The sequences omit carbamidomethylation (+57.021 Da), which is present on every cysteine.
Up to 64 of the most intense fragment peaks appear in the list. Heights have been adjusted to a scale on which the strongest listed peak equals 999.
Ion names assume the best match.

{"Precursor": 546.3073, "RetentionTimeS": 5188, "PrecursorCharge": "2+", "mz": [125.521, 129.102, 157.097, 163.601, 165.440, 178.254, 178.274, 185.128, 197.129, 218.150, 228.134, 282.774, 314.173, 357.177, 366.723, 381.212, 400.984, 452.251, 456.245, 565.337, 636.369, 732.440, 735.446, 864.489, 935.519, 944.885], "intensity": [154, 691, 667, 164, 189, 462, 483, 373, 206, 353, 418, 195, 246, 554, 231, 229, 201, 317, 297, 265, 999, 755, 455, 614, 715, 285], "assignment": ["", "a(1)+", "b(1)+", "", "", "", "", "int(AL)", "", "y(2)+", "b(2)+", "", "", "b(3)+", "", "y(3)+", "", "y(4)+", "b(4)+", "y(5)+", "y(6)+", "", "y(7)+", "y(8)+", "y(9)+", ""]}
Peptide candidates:
1) [Carbamyl]-LAEVALAYAK, probability 90%
PTMs: carbamylation on the N-terminus; Chemical formula: C50H82N12O15; Monoisotopic mass: 1090.6023 Da; Error: -2.0 ppm; Intensity explained: 66%; Bonds covered: 8 of 9; Observed mass: 1090.600 Da

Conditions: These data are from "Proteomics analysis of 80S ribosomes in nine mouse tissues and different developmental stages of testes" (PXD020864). This one is from Mus musculus. The sample: material: liver; time: adult; extract: 80S ribosome (monosome) proteins. The protease used was trypsin. Instrument used: Orbitrap Fusion Lumos. Fragmentation used: HCD.